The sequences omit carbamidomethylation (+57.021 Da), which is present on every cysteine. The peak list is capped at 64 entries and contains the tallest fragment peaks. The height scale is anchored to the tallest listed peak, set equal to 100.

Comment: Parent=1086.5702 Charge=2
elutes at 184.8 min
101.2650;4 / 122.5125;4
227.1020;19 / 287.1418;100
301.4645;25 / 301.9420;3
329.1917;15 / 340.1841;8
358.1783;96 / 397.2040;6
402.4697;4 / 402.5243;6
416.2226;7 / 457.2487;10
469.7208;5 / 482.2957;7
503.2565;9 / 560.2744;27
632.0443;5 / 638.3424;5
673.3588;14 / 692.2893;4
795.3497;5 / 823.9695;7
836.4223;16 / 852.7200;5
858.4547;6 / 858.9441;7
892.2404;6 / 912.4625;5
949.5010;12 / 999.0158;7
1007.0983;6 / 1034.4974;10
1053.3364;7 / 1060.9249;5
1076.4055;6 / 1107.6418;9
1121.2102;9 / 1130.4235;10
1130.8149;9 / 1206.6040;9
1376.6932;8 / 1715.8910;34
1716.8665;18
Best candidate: [Acetyl]-MLAVPELGLQELYIGSSPGR, probability 0.99
Modified residues: acetylation on the N-terminus; Elemental formula: C97H158N24O30S; Calculated mass: 2171.1296 Da; Share of listed intensity explained: 66%; Bond coverage: 12 of 19; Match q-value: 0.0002; Observed mass: 2171.126 Da; Order taken from the database: M1-L2, P5-L7, G8-L9, Q10-E11, P18-R20
Labelled peaks:
b2: 287.1418
b3: 358.1783
y16: 1715.8910
y6: 560.2744
int PE: 227.1020
y8: 836.4223
y3: 329.1917
y7: 673.3588
y9: 949.5010
b4: 457.2487
y5: 503.2565
y11: 1206.6040
y13: 1376.6932
int PEL: 340.1841
y4: 416.2226
int AVPE: 397.2040
y16 2+: 858.4547

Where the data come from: The sample analysed here came from Sus scrofa domesticus. For digestion, trypsin was used. The instrument in this experiment was Q Exactive HF; ions were fragmented by HCD.